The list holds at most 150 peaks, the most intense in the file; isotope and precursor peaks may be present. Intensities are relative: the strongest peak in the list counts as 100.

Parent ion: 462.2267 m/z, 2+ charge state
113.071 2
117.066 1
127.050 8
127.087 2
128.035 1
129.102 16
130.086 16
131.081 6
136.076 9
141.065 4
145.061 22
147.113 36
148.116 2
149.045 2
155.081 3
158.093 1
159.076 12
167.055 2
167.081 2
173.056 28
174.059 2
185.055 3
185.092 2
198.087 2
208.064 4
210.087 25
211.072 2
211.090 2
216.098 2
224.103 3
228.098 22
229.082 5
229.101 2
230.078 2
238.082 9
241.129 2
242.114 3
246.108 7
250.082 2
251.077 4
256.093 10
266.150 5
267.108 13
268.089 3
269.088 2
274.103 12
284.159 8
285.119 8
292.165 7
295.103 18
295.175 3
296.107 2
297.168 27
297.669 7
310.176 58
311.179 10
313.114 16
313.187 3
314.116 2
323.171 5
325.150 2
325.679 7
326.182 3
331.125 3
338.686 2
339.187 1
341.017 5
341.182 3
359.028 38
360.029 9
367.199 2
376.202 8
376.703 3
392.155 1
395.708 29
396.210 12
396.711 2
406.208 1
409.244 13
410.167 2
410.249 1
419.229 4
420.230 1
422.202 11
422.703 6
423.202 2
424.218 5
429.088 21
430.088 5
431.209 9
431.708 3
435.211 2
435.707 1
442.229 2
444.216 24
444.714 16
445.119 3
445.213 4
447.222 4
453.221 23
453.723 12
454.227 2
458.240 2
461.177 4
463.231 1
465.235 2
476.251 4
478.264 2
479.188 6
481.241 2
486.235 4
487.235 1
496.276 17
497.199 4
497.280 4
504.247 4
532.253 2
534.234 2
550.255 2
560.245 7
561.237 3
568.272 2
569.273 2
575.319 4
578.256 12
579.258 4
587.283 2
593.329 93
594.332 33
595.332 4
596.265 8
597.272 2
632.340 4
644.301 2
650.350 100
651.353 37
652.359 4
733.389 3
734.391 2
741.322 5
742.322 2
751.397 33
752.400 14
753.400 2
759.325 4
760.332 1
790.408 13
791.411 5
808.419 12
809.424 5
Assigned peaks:
y1	147.113
y2	310.176
y3	409.244
y4	496.276
y5	593.329
y5²⁺	297.168
y6	650.350
y6²⁺	325.679
y7	751.397
y7²⁺	376.202
y8	808.419
b2	173.056
b3	274.103
b4	331.125
y1-H2O	129.102
y1-NH3	130.086
y2-H2O	292.165
y4-H2O	478.264
y5-H2O	575.319
y6-H2O	632.340
y7-H2O	733.389
y7-H2O²⁺	367.199
y8-H2O	790.408
y8-H2O²⁺	395.708
b3-H2O	256.093
b4-H2O	313.114
b5-H2O	410.167
b6-H2O	497.199
b7-H2O	596.265
b8-H2O	759.325
a2	145.061
a3	246.108
parent-H2O²⁺	453.221
internal GP-CO	127.087
internal GT-CO	131.081
internal GT-H2O	141.065
internal GP	155.081
internal GT	159.076
internal PS-H2O	167.081
internal PS	185.092
internal GTG-H2O	198.087
internal GTG	216.098
internal GPS-H2O	224.103
internal GPS	242.114
internal PSV-H2O	266.150
internal PSV	284.159
internal GPSV	341.182
internal PSVY	447.222
Imm-Y	136.076
y1 iso1	148.116
b2 iso1	174.059
y5²⁺ iso1	297.669
y2 iso1	311.179
b4-H2O iso1	314.116
y6²⁺ iso1	326.182
y7²⁺ iso1	376.703
y8-H2O²⁺ iso1	396.210
y8-H2O²⁺ iso2	396.711
y3 iso1	410.249
parent-H2O²⁺ iso1	453.723
parent-H2O²⁺ iso2	454.227
y4 iso1	497.280
y5 iso1	594.332
y5 iso2	595.332
b7-H2O iso1	597.272
y6 iso1	651.353
y6 iso2	652.359
y7-H2O iso1	734.391
y7 iso1	752.400
y7 iso2	753.400
b8-H2O iso1	760.332
y8-H2O iso1	791.411
y8 iso1	809.424
Match: N(+0.98)GTGPSVYK
Reliability: 0.99
Not ruled out: none in contention
Formula: C40H62N10O15
Theoretical neutral mass: 922.4396 Da
Share of listed intensity explained: 68%
From protein: Vasculin (GPBP1, Q86WP2)
Position in protein: 201-209
Precursor neutral mass: 922.439 Da
Order taken from the database: none

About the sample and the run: This one is from Homo sapiens. Proteins were proteolysed with trypsin. Frag. method: HCD.